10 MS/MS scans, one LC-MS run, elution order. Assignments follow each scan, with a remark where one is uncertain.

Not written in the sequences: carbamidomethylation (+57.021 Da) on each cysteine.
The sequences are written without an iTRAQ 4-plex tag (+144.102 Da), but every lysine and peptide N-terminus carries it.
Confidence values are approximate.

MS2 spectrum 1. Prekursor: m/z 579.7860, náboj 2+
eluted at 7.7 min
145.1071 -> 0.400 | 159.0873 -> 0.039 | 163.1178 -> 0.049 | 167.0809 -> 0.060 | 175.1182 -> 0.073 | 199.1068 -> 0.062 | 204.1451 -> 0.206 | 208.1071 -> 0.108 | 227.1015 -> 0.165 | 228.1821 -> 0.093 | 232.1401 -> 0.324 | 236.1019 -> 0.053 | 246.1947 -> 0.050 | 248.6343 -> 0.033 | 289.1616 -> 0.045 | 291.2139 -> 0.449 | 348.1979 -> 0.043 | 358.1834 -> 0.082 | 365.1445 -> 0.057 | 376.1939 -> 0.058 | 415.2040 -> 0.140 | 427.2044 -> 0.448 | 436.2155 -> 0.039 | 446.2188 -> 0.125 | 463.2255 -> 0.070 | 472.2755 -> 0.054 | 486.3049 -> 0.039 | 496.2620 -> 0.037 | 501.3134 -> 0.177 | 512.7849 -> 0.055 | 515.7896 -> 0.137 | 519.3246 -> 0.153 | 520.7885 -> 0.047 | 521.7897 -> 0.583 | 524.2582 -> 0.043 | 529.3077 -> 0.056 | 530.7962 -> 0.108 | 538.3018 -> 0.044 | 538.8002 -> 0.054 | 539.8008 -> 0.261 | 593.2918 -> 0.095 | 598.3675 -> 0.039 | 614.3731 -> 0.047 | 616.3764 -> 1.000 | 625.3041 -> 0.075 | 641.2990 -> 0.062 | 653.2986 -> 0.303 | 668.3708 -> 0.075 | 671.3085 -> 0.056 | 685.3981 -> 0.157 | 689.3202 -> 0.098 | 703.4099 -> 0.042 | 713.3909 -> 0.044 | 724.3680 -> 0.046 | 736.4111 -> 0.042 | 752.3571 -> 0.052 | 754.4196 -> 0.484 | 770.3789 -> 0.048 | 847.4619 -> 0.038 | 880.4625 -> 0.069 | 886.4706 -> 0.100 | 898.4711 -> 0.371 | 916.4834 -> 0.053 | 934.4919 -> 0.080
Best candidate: SGSS(+79.97)PEVK (prob. 0.95) / SGS(+79.97)SPEVK (prob. 0.05)
The site of the modification is ambiguous.
Modifications: phosphorylation on S4; Mass error: +0.1 ppm; Neutral mass: 1157.557 Da; Order not shown by the fragments: E6-V7
Interpreted peaks for the leading candidate: cleaved tag 145.1071, a1+ 204.1451, b1+ 232.1401, b2+ 289.1616, y1+ 291.2139, a3+ 348.1979, b3-H2O+ 358.1834, b3+ 376.1939, y3-H2O+ 501.3134, y3+ 519.3246, prec-H3PO4++ 530.7962, y4-H2O+ 598.3675, y4+ 616.3764, b6-H3PO4+ 671.3085, y5-H3PO4+ 685.3981, b7-H3PO4+ 770.3789

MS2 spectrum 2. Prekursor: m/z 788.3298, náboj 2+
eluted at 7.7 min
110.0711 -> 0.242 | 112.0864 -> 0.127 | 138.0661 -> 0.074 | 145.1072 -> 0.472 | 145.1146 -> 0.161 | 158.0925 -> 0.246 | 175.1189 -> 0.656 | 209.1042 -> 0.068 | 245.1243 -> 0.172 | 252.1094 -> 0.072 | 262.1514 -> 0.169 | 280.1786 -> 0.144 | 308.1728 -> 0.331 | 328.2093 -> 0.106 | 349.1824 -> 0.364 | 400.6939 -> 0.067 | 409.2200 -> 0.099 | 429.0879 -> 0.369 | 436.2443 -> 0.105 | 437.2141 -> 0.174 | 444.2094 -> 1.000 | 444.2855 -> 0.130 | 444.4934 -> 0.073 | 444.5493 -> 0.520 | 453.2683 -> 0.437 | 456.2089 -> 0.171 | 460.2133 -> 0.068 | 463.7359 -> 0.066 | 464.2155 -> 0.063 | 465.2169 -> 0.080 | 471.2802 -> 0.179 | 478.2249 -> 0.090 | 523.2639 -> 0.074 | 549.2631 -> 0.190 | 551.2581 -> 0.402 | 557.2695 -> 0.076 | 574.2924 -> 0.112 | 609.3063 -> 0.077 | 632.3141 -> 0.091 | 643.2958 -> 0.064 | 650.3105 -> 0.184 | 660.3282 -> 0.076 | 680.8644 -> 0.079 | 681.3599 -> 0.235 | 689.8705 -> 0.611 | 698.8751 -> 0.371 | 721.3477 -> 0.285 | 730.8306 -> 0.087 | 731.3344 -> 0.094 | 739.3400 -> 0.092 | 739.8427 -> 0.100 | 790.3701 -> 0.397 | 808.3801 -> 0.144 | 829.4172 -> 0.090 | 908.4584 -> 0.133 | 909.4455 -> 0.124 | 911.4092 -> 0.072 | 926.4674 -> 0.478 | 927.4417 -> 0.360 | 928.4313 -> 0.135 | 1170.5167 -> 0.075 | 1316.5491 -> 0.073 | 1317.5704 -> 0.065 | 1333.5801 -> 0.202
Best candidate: YENHS(+79.97)ATAESSR (prob. 0.99)
Modifications: phosphorylation on S5; Mass error: -2.1 ppm; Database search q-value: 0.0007; Neutral mass: 1574.645 Da; Order not shown by the fragments: H4-S5
Interpreted peaks: imm H 110.0711, imm R-NH3 112.0864, y1-NH3+ 158.0925, y1+ 175.1189, y2-NH3+ 245.1243, y2+ 262.1514, a1+ 280.1786, b1+ 308.1728, y3+ 349.1824, a2+ 409.2200, b2+ 437.2141, y4-H2O+ 460.2133, y9-H3PO4++ 464.2155, b7-H3PO4++ 465.2169, y4+ 478.2249, a3+ 523.2639, y5+ 549.2631, b3+ 551.2581, y6+ 650.3105, y7+ 721.3477, prec-H3PO4++ 739.3400, prec-H3PO4++ 13C 739.8427, y8-H3PO4+ 790.3701, y11-H3PO4+ 1170.5167

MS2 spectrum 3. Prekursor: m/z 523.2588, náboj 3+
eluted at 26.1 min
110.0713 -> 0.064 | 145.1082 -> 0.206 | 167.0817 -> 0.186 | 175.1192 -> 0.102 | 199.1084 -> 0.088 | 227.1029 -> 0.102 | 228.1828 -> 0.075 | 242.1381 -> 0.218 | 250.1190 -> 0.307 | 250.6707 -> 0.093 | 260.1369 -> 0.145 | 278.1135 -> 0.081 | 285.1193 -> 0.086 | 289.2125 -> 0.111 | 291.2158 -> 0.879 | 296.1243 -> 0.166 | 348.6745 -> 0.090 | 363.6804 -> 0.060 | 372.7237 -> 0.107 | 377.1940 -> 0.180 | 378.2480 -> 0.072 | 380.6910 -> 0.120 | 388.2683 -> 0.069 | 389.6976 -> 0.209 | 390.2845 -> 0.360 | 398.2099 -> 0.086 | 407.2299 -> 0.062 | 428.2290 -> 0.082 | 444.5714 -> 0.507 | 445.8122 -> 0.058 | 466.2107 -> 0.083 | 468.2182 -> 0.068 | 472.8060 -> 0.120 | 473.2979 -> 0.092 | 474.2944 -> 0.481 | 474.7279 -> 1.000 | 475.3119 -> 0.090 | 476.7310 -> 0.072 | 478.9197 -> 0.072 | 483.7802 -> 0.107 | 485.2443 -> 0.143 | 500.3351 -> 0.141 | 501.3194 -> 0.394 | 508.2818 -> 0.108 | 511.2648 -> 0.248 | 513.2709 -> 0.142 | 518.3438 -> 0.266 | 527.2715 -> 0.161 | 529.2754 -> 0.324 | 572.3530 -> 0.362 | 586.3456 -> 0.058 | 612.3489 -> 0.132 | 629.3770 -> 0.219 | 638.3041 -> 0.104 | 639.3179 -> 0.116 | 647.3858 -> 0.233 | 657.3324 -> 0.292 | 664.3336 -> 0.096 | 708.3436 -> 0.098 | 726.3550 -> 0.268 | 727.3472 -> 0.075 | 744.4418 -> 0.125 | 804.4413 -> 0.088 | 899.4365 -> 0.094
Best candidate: no confident match
Neutral mass: 1566.755 Da

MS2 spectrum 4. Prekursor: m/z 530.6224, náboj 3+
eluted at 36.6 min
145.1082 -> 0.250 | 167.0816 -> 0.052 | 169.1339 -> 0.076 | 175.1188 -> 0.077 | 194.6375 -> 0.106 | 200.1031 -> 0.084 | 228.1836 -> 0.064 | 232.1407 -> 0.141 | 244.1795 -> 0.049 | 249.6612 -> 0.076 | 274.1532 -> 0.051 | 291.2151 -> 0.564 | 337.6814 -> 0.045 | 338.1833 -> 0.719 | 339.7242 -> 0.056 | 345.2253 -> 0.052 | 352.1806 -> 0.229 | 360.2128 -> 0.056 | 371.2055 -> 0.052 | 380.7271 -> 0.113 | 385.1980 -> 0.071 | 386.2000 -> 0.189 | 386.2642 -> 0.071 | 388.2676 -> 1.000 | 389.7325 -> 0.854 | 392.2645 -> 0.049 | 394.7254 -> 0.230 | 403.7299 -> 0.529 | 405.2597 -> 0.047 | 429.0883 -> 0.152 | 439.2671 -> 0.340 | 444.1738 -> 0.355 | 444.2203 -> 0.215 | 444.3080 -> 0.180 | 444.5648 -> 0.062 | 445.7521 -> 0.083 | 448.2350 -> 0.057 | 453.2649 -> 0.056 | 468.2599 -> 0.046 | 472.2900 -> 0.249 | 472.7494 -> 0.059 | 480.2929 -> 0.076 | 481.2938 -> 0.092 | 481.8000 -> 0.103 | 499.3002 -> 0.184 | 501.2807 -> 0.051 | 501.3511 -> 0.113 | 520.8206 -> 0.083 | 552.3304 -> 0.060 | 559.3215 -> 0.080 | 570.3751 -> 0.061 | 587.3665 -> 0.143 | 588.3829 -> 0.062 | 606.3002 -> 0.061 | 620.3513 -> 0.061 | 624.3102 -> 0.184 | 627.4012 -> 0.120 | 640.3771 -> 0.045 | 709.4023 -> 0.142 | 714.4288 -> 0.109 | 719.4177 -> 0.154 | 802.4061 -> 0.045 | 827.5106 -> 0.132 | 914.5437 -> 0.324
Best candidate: unidentified
Neutral mass: 1588.845 Da

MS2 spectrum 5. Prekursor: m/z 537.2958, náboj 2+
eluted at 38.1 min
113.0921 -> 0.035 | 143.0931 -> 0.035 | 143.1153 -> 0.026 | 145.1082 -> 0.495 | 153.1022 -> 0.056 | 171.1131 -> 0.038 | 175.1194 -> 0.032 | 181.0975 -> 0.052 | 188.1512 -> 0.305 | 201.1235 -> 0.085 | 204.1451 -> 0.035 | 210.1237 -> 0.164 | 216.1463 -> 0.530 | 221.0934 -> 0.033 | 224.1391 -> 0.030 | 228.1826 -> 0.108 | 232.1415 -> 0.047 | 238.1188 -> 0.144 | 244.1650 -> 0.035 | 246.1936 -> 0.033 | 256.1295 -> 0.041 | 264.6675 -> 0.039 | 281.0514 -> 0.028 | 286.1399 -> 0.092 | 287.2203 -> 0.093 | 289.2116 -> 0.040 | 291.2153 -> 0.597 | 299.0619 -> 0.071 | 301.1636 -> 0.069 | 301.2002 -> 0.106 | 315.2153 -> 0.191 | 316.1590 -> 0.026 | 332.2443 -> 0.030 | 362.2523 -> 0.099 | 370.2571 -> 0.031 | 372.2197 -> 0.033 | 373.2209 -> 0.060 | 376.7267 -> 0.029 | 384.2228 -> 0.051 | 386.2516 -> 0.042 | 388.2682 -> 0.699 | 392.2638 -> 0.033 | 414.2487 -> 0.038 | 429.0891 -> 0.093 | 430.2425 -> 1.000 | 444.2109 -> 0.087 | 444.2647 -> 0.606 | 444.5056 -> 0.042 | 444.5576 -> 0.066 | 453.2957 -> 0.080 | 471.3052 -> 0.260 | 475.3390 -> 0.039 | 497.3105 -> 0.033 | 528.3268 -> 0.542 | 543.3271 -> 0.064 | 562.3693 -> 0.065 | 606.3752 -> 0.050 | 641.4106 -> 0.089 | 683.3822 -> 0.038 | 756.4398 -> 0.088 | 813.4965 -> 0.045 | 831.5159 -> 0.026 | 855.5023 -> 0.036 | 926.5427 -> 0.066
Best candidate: SS(+79.97)LSLAK (prob. 0.75) / S(+79.97)SLSLAK (prob. 0.15)
The site of the modification is ambiguous.
Neutral mass: 1072.577 Da
Interpreted peaks for the leading candidate: cleaved tag 145.1082, a1+ 204.1451, b1+ 232.1415, y1+ 291.2153, b2-H3PO4+ 301.1636, y2+ 362.2523, b3-H3PO4+ 414.2487, y3+ 475.3390, y4+ 562.3693

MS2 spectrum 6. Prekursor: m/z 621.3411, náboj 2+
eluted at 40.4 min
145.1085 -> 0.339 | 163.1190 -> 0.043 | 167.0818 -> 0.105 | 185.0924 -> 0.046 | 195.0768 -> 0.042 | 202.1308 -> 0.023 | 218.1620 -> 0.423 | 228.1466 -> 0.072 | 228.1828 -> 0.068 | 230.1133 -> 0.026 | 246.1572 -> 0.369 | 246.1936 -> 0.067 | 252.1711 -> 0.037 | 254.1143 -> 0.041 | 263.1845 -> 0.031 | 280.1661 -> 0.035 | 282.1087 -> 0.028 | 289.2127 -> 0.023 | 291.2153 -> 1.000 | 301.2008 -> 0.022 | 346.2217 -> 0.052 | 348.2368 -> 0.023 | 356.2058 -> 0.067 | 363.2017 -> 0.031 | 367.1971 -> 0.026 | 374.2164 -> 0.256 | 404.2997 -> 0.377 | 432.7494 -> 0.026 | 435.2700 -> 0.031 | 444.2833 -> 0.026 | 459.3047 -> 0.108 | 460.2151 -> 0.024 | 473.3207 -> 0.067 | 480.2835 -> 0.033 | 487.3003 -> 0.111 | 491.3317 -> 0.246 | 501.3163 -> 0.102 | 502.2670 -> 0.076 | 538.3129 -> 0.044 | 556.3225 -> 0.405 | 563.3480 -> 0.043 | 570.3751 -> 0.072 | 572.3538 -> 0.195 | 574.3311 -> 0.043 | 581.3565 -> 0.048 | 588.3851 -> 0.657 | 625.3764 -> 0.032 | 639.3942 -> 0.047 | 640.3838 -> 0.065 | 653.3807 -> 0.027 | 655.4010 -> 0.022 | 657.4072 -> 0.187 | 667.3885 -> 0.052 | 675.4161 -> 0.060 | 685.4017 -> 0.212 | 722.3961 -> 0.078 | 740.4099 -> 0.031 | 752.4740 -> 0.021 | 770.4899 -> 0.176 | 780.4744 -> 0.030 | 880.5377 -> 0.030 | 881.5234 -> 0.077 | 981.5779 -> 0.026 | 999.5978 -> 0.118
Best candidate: TQLS(+79.97)PSIK (prob. 0.99)
Modifications: phosphorylation on S4; Mass error: +0.4 ppm; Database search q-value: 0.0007; Neutral mass: 1240.668 Da; Order not shown by the fragments: none
Interpreted peaks: cleaved tag 145.1085, int. PS-H2O 167.0818, int. PS 185.0924, a1+ 218.1620, b1+ 246.1572, y1+ 291.2153, a2+ 346.2217, b2-H2O+ 356.2058, b2+ 374.2164, y2+ 404.2997, a3+ 459.3047, y3-H2O+ 473.3207, b3+ 487.3003, y3+ 491.3317, b4-H3PO4+ 556.3225, y4-H2O+ 570.3751, prec-H3PO4++ 572.3538, y4+ 588.3851, b5-H3PO4+ 653.3807, y5-H3PO4+ 657.4072, b6-H3PO4+ 740.4099, y6-H3PO4+ 770.4899

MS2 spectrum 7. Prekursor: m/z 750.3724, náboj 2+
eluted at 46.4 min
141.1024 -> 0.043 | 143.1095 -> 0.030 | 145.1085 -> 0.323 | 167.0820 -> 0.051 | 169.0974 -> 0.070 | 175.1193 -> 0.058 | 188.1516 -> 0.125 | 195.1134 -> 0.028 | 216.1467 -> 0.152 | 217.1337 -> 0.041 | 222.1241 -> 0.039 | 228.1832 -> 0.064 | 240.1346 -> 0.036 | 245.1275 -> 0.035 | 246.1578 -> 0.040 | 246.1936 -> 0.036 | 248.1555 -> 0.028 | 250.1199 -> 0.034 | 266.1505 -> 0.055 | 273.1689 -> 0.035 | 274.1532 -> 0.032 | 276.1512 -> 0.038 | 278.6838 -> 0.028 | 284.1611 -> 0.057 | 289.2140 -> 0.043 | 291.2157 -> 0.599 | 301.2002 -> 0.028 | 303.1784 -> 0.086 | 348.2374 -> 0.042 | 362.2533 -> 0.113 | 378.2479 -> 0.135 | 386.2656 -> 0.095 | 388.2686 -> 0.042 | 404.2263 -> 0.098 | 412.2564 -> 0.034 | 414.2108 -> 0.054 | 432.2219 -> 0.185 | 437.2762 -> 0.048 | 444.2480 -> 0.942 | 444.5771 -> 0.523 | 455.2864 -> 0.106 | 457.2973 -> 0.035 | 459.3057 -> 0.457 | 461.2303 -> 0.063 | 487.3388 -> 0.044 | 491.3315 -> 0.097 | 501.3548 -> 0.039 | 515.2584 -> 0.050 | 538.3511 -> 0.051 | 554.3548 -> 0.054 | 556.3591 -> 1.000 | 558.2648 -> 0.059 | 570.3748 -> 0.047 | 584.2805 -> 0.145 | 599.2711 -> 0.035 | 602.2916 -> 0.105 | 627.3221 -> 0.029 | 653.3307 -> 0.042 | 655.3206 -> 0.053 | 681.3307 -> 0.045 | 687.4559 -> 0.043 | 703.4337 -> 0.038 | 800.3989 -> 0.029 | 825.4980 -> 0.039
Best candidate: ASETS(+79.97)PFPPAK (prob. 0.50) / ASET(+79.97)SPFPPAK (prob. 0.45)
The site of the modification is ambiguous.
Neutral mass: 1498.730 Da
Interpreted peaks for the leading candidate: int. PA-CO 141.1024, cleaved tag 145.1085, int. PA 169.0974, a1+ 188.1516, int. PP 195.1134, b1+ 216.1467, int. PF-CO 217.1337, int. PF 245.1275, int. PPA 266.1505, y1+ 291.2157, b2+ 303.1784, y2+ 362.2533, a3+ 404.2263, b3-H2O+ 414.2108, b3+ 432.2219, y3+ 459.3057, b4-H2O+ 515.2584, y4-H2O+ 538.3511, y4+ 556.3591, b5-H3PO4+ 602.2916, y5+ 703.4337

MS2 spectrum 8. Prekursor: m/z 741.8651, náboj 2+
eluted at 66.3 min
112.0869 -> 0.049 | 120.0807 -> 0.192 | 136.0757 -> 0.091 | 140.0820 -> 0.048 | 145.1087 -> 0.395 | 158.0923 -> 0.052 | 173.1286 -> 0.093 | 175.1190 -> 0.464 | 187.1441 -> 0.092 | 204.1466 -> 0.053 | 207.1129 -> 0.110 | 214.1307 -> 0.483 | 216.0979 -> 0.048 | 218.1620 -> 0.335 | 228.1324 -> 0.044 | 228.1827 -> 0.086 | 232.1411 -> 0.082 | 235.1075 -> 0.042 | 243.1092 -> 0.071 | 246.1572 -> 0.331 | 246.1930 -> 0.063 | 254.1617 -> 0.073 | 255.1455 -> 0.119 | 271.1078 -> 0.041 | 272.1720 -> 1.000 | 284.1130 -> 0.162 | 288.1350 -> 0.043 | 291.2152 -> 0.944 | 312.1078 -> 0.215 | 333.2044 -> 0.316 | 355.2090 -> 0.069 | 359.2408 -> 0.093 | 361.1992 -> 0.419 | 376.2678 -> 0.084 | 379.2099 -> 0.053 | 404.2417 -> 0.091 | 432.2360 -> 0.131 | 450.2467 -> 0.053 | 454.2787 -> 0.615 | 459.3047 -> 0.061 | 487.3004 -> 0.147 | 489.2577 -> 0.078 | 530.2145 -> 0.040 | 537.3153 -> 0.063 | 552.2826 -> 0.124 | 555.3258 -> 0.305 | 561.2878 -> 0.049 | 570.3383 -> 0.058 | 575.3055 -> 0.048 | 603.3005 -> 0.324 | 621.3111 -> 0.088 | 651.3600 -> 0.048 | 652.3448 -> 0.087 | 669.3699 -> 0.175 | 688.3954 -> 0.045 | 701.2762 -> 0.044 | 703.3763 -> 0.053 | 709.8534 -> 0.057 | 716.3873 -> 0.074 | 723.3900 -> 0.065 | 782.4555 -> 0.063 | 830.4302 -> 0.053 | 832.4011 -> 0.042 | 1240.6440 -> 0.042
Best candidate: S(+79.97)FAGNLNTYK (prob. 0.99)
Modifications: phosphorylation on S1; Mass error: -0.2 ppm; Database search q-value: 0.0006; Neutral mass: 1481.716 Da; Order not shown by the fragments: F2-A3, G4-N5
Interpreted peaks: imm F 120.0807, imm Y 136.0757, cleaved tag 145.1087, int. NT 216.0979, int. NL 228.1324, int. AGN 243.1092, a1+ 284.1130, y1+ 291.2152, b1+ 312.1078, b2-H3PO4+ 361.1992, b3-H3PO4+ 432.2360, y2+ 454.2787, b4-H3PO4+ 489.2577, b3+ 530.2145, y3-H2O+ 537.3153, y3+ 555.3258, b5-H3PO4+ 603.3005, y4-H2O+ 651.3600, y4-NH3+ 652.3448, y4+ 669.3699, b5+ 701.2762, b6-H3PO4+ 716.3873, y5+ 782.4555, b7-H3PO4+ 830.4302

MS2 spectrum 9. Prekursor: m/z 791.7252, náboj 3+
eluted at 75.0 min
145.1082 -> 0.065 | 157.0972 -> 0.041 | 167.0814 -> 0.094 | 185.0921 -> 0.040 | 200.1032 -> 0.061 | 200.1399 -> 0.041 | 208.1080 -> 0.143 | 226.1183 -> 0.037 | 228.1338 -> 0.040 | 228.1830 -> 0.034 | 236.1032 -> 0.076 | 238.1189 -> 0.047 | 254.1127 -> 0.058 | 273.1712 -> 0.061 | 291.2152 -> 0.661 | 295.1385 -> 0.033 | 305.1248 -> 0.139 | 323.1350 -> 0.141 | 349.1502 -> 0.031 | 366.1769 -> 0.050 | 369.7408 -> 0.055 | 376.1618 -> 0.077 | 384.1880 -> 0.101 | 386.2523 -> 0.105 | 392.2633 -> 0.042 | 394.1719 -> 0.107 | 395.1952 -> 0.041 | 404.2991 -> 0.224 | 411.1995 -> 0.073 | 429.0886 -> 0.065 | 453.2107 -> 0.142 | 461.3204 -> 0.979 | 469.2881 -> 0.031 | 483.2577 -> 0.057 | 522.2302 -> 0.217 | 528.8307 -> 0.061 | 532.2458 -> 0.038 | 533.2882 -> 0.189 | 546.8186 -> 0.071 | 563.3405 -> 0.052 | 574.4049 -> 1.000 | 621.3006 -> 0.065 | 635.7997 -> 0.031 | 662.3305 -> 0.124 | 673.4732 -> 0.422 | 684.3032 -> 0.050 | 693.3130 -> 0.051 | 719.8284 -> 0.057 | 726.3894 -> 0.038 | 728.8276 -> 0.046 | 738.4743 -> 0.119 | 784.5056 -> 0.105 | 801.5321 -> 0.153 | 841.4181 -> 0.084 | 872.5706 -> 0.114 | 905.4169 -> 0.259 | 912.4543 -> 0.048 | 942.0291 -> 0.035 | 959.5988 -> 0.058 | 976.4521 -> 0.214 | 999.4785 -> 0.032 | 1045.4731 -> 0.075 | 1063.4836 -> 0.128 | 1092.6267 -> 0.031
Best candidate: QLM(+15.99)EQDASSS(+79.97)PSAQVIGLK (prob. 0.95)
Modifications: oxidation on M3 and phosphorylation on S10; Mass error: -0.0 ppm; Neutral mass: 2372.154 Da; Order not shown by the fragments: Q5-D6, S9-S10
Interpreted peaks: cleaved tag 145.1082, int. PS-CO 157.0972, int. PS-H2O 167.0814, int. PS 185.0921, int. AQ 200.1032, int. QV-CO 200.1399, int. QV 228.1338, b1+ 273.1712, y1+ 291.2152, int. PSAQ 384.1880, b2+ 386.2523, y2+ 404.2991, y3+ 461.3204, b3-CH4SO+ 469.2881, int. PSAQV 483.2577, y9++ 528.8307, b3+ 533.2882, y10-H3PO4++ 563.3405, y4+ 574.4049, b4+ 662.3305, y5+ 673.4732, b5-CH4SO+ 726.3894, y6-NH3+ 784.5056, y6+ 801.5321, b6-CH4SO+ 841.4181, y7+ 872.5706, b6+ 905.4169, b7-CH4SO+ 912.4543, y8+ 959.5988, b7+ 976.4521, b8-H2O+ 1045.4731, b8+ 1063.4836

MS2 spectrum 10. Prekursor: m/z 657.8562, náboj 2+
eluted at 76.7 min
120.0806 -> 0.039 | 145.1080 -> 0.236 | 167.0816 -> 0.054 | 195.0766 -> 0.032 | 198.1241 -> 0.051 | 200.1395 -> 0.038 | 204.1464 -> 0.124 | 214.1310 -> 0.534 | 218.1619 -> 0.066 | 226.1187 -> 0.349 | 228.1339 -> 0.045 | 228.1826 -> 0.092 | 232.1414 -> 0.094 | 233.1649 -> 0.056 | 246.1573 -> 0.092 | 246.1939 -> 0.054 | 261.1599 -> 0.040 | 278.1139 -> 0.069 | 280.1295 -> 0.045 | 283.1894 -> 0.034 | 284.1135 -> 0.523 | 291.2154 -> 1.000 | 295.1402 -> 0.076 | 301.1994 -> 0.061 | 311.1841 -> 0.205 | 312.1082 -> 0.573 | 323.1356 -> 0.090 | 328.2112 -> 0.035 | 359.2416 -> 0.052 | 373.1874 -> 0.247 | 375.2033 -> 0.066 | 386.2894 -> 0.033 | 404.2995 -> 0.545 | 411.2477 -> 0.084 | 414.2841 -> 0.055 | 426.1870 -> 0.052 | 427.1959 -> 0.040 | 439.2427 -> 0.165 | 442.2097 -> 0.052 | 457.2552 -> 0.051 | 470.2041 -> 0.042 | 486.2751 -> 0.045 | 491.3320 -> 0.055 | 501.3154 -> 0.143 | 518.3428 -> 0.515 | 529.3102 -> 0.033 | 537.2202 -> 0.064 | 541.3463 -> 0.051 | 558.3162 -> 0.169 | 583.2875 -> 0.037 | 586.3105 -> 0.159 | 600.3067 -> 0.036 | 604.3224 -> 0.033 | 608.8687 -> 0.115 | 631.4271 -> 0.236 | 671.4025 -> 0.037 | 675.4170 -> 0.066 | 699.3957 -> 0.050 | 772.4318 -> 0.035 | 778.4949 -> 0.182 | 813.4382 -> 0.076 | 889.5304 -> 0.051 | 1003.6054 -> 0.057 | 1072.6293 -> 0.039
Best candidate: S(+79.97)PQFINLK (prob. 0.99)
Modifications: phosphorylation on S1; Mass error: -0.7 ppm; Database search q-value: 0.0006; Neutral mass: 1313.698 Da; Order not shown by the fragments: P2-Q3
Interpreted peaks: imm F 120.0806, cleaved tag 145.1080, int. PQ-CO 198.1241, int. IN-CO 200.1395, int. PQ 226.1187, int. IN 228.1339, int. FI-CO 233.1649, int. FI 261.1599, a1+ 284.1135, y1+ 291.2154, b2-H3PO4+ 311.1841, b1+ 312.1082, int. PQF 373.1874, int. FIN 375.2033, y2-H2O+ 386.2894, y2+ 404.2995, b3-H3PO4+ 439.2427, int. PQFI 486.2751, y3-NH3+ 501.3154, y3+ 518.3428, b3+ 537.2202, b4-H3PO4+ 586.3105, prec-H3PO4++ 608.8687, y4+ 631.4271, b5-H3PO4+ 699.3957, y5+ 778.4949, b6-H3PO4+ 813.4382, y6-NH3+ 889.5304, y7+ 1003.6054

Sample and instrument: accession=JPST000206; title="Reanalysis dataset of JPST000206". Origin (species): Homo sapiens. Quantitative phosphoproteomics comparing a metastatic clone of the colorectal cancer cell line HCT116 with its non-metastatic parent clone. The sample: strain: HCT116; material: cells; extract: IMAC phosphopeptide enrichment; itraq mix: metastatic clone (116, 117) and non-metastatic parent clone (114, 115). Protein digestion was performed with trypsin. Analysis was carried out on LTQ Orbitrap Velos.